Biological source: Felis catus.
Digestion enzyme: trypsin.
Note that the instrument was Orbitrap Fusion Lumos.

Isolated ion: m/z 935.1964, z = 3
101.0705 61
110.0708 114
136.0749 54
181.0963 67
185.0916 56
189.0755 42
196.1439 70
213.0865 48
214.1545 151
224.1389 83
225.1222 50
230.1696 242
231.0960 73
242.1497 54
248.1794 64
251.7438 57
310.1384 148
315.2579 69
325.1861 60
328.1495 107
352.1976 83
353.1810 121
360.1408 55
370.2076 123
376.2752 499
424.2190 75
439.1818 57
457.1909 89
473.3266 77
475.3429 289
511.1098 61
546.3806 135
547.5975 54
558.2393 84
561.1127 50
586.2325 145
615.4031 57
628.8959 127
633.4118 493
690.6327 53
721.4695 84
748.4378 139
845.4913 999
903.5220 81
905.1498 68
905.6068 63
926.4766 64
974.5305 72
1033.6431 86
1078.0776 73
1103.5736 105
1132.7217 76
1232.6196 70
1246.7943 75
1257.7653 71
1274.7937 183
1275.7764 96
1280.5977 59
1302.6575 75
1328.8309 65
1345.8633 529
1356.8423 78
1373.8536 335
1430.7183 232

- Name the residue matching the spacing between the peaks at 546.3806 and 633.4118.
  It works out to 87.0312, which fits serine (S) (residue mass 87.0320).

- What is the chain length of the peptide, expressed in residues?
  24 residues long.

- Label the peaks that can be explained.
  y1	376.2752
y2	475.3429
y3	546.3806
y4	633.4118
y5	748.4378
y6	845.4913
y7	974.5305
y8	1103.5736
y9	1232.6196
y11	1430.7183
b2	242.1497
b3	370.2076
b12	1274.7937
b13	1373.8536
y4-H2O	615.4031
b2-H2O	224.1389
b2-NH3	225.1222
b3-H2O	352.1976
b3-NH3	353.1810
b4-NH3	424.2190
b12-NH3	1257.7653
b12-H2O^2	628.8959
b13-NH3	1356.8423
a1	101.0705
a2	214.1545
a12	1246.7943
a13	1345.8633
int PD-CO	185.0916
int PD	213.0865
int TE	231.0960
int PTE-H2O	310.1384
int PTE	328.1495
int TEE	360.1408
int PTEE	457.1909
int PTEEE	586.2325
whole tag	230.1696

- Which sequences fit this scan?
  QLQALGLRPLLAVPTEEEPDSAVK(tmt) (99%)

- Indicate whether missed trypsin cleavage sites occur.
  No.

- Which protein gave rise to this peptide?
  Proline dehydrogenase (PRODH2, A0ABI7WY15), residues 100 to 123.

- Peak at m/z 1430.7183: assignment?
  m/z: 1430.7183 | Ion: y11 | Description: the last 11 residues (PTEEEPDSAVK), charge 1+

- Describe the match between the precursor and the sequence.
  That is an error of -0.7 ppm, since the calculated m/z is 935.1971.